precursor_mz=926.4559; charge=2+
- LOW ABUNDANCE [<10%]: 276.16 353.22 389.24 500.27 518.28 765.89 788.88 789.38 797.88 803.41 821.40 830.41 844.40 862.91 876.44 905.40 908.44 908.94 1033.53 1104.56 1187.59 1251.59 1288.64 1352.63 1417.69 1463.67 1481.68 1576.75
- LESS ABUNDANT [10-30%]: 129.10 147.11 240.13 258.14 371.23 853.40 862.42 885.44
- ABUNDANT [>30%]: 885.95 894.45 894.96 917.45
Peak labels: 147.11: y1 +K | 276.16: y2 +E | 389.24: y3 +L | 518.28: y4 +E | 1104.56: y9 | 1251.59: y10 +M(+15.99) | 1352.63: y11 +T | 1481.68: y12 +E | 797.88: y13^2+ +L | 258.14: b2 +EK | 371.23: b3 +L | 500.27: b4 +E | 1463.67: b12 | 1576.75: b13 +L | 788.88: b13^2+ | 853.40: b14^2+ +E | 129.10: y1-18 | 1187.59: y10-64 | 1288.64: y11-64 | 765.89: y13-64^2+ | 240.13: b2-18 | 353.22: b3-18 | 844.40: b14-18^2+ | 894.45: prec-64^2+ | 917.45: prec-18^2+ | 894.96: prec-64^2+ 13C
Proposed sequence: EKLETM(+15.99)ATEREELEK
Probability: 99%
Modified residues: oxidation on M6; Molecular formula: C76H130N20O31S; Precursor error: +2.2 ppm; Explained intensity: 75%; From protein: Spectrin alpha chain, non-erythrocytic 1 (Sptan1, A0A2B4S4N9); Protein positions: 1482-1496; Observed mass: 1850.897 Da

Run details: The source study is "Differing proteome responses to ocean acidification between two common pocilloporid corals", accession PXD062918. Derived from Stylophora pistillata. Recorded for this sample: material: whole body tissue; treatment: seawater pCO2 ~940 ppm; time: 62 days; medium: seawater at 28 C; method: Q Exactive HF, label-free. Digestion protease: trypsin. Frag. method: HCD.